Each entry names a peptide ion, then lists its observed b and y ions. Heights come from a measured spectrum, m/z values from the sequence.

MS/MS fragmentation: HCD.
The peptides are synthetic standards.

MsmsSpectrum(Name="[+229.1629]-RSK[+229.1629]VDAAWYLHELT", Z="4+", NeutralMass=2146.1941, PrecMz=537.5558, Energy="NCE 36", ms2=[
    (550.3240, 999, "b10+++"),
    (512.6293, 959, "b9+++"),
    (348.8904, 729, "b5+++"),
    (768.4404, 699, "b9++"),
    (686.9087, 440, "b8++"),
    (458.2749, 290, "b8+++"),
    (824.9824, 270, "b10++"),
    (593.8691, 200, "b7++"),
    (522.8319, 170, "b5++"),
    (596.0103, 110, "b11+++"),
    (639.0245, 80, "b12+++"),
    (120.0655, 70, "y1"),
    (396.2485, 60, "b7+++"),
    (233.1496, 50, "y2"),
    (558.3505, 50, "b6++"),
    (372.5694, 40, "b6+++"),
    (499.2511, 40, "y4")
])

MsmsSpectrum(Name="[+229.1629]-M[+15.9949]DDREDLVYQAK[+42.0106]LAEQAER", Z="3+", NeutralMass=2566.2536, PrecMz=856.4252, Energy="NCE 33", ms2=[
    (175.1190, 999, "y1"),
    (816.4210, 819, "y7"),
    (504.2187, 799, "b6++"),
    (703.3369, 789, "y6"),
    (503.2572, 599, "y4"),
    (1057.5636, 549, "y9"),
    (986.5266, 460, "y8"),
    (876.4272, 310, "b12++"),
    (1185.6222, 280, "y10"),
    (1348.6855, 270, "y11"),
    (632.2998, 250, "y5"),
    (691.8266, 250, "b9++"),
    (610.2949, 240, "b8++"),
    (1038.5215, 230, "y17++"),
    (560.7607, 210, "b7++"),
    (981.0080, 210, "y16++"),
    (1560.8380, 210, "y13"),
    (755.8559, 180, "b10++"),
    (1097.0385, 180, "b16++"),
    (492.2325, 160, "b2"),
    (607.2595, 160, "b3"),
    (1447.7540, 140, "y12"),
    (304.1616, 120, "y2"),
    (791.3745, 90, "b11++"),
    (932.9692, 70, "b13++")
])

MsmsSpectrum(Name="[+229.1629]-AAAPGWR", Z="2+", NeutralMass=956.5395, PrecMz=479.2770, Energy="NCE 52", ms2=[
    (372.2444, 999, "b2"),
    (443.2816, 699, "b3"),
    (301.2073, 619, "b1"),
    (175.1190, 589, "y1"),
    (515.2725, 110, "y4"),
    (597.3558, 70, "b5"),
    (540.3343, 50, "b4"),
    (361.1983, 40, "y2"),
    (418.2197, 30, "y3"),
    (586.3096, 30, "y5"),
    (657.3467, 20, "y6")
])

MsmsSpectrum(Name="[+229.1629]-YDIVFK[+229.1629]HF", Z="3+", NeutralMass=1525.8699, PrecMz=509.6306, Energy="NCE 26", ms2=[
    (612.8733, 999, "b6++"),
    (508.2605, 240, "b2"),
    (621.3445, 240, "b3"),
    (720.4130, 230, "b4"),
    (303.1452, 210, "y2"),
    (404.2394, 100, "y4++"),
    (807.4715, 100, "y4"),
    (660.4031, 90, "y3"),
    (681.4027, 80, "b7++"),
    (330.7052, 50, "y3++"),
    (453.7736, 40, "y5++"),
    (867.4814, 40, "b5"),
    (166.0863, 30, "y1"),
    (906.5399, 20, "y5")
])

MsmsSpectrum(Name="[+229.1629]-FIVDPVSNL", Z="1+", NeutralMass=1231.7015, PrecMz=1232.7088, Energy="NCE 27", ms2=[
    (704.4180, 999, "b4"),
    (589.3911, 180, "b3"),
    (490.3227, 120, "b2"),
    (900.5392, 120, "b6"),
    (377.2386, 60, "b1"),
    (529.2980, 60, "y5"),
    (987.5712, 50, "b7"),
    (1101.6141, 50, "b8"),
    (801.4708, 30, "b5"),
    (644.3250, 20, "y6")
])

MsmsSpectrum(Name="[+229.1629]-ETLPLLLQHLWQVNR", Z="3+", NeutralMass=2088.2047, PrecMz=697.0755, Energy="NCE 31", ms2=[
    (702.3682, 999, "y5"),
    (783.4814, 869, "b5"),
    (896.5654, 825, "b6"),
    (952.5112, 825, "y7"),
    (815.4523, 782, "y6"),
    (476.7592, 695, "y7++"),
    (637.8871, 652, "b9++"),
    (1137.7081, 565, "b8"),
    (1080.5697, 521, "y8"),
    (573.3445, 434, "b3"),
    (694.4291, 348, "b10++"),
    (1009.6495, 348, "b7"),
    (787.4688, 130, "b11++"),
    (851.4981, 130, "b12++"),
    (1193.6538, 130, "y9"),
    (175.1190, 87, "y1"),
    (516.2889, 87, "y4"),
    (758.9410, 87, "y12++")
])

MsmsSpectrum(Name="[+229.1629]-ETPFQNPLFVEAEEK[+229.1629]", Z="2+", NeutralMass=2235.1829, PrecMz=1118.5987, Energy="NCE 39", ms2=[
    (359.2128, 999, "b1"),
    (460.2605, 989, "b2"),
    (376.2757, 619, "y1"),
    (705.3980, 450, "y4"),
    (505.3183, 440, "y2"),
    (946.4832, 420, "b6"),
    (834.4406, 320, "y5"),
    (832.4402, 300, "b5"),
    (1290.7142, 300, "y9"),
    (704.3817, 260, "b4"),
    (634.3609, 220, "y3"),
    (933.5090, 220, "y6"),
    (1080.5775, 180, "y7"),
    (1404.7572, 80, "y10"),
    (1156.6200, 70, "b8"),
    (1303.6884, 60, "b9"),
    (1043.5359, 50, "b7"),
    (1193.6615, 50, "y8"),
    (557.3132, 30, "b3"),
    (1402.7568, 30, "b10"),
    (1532.8158, 30, "y11"),
    (1531.7994, 20, "b11"),
    (1776.9370, 20, "y13"),
    (939.4960, 10, "y14++")
])

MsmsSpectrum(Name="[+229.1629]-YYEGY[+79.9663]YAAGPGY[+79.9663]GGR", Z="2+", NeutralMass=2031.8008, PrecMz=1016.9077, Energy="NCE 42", ms2=[
    (393.2336, 999, "b1"),
    (175.1190, 420, "y1"),
    (556.2969, 350, "b2"),
    (685.3395, 340, "b3"),
    (742.3609, 280, "b4"),
    (985.3906, 240, "b5"),
    (1348.4760, 240, "y12"),
    (686.2657, 220, "y6"),
    (289.1619, 200, "y3"),
    (743.2872, 200, "y7"),
    (232.1404, 170, "y2"),
    (814.3243, 150, "y8"),
    (1148.4539, 130, "b6"),
    (1640.5818, 130, "y14"),
    (885.3615, 100, "y9"),
    (532.1915, 90, "y4"),
    (1048.4248, 90, "y10"),
    (1219.4910, 90, "b7"),
    (1477.5186, 90, "y13"),
    (1290.5282, 50, "b8"),
    (1347.5496, 40, "b9"),
    (589.2130, 30, "y5")
])

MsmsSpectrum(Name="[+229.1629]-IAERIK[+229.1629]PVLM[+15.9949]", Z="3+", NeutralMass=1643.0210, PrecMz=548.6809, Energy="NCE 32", ms2=[
    (543.3340, 999, "b3"),
    (166.0532, 521, "y1"),
    (683.4528, 521, "b8++"),
    (739.9948, 434, "b9++"),
    (279.1373, 326, "y2"),
    (585.3922, 326, "b6++"),
    (475.2585, 304, "y4"),
    (350.2212, 282, "b4++"),
    (551.3544, 261, "y7++"),
    (651.3943, 239, "y9++"),
    (343.2543, 195, "b1"),
    (414.2914, 130, "b2"),
    (699.4351, 65, "b4"),
    (1266.8298, 43, "b7")
])